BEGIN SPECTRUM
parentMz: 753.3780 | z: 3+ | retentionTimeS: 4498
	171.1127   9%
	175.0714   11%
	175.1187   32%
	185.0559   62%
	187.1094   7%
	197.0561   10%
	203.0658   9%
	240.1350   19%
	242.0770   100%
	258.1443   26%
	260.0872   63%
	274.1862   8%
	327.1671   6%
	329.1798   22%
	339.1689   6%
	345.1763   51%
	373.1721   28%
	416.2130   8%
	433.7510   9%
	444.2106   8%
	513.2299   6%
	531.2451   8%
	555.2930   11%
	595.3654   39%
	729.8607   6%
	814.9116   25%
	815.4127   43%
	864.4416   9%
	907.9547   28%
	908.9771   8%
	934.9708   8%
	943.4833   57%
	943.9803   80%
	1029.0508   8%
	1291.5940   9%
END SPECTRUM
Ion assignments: 175.1187 [y1] | 274.1862 [y2] | 595.3654 [y5] | 433.7510 [y7^2] | 555.2930 [y9^2] | 729.8607 [y12^2] | 814.9116 [y14^2] | 864.4416 [y15^2] | 907.9547 [y16^2] | 943.4833 [y17^2] | 203.0658 [b2] | 260.0872 [b3] | 373.1721 [b4] | 444.2106 [b5] | 531.2451 [b6] | 934.9708 [y17-17^2] | 185.0559 [b2-18] | 242.0770 [b3-18] | 513.2299 [b6-18] | 175.0714 [a2] | 345.1763 [a4] | 416.2130 [a5] | 171.1127 [int(GI)] | 187.1094 [int(SV)] | 240.1350 [int(SGI-18)] | 258.1443 [int(SGI)] | 329.1798 [int(SGIA)] | 815.4127 [y14^2 iso1] | 943.9803 [y17^2 iso1]
Shortlist:
#1 DSGIASVAVYADQDRDALHVR (almost certain)
Monoisotopic mass: 2257.1087 Da
Error: +1.5 ppm
Backbone bonds with an ion: 12 of 20

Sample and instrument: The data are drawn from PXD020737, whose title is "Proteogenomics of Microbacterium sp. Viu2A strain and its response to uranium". The sample analysed here came from Microbacterium sp. Experimental condition: strain: Viu2A. Enzyme: trypsin. Spectrometer: Q Exactive HF.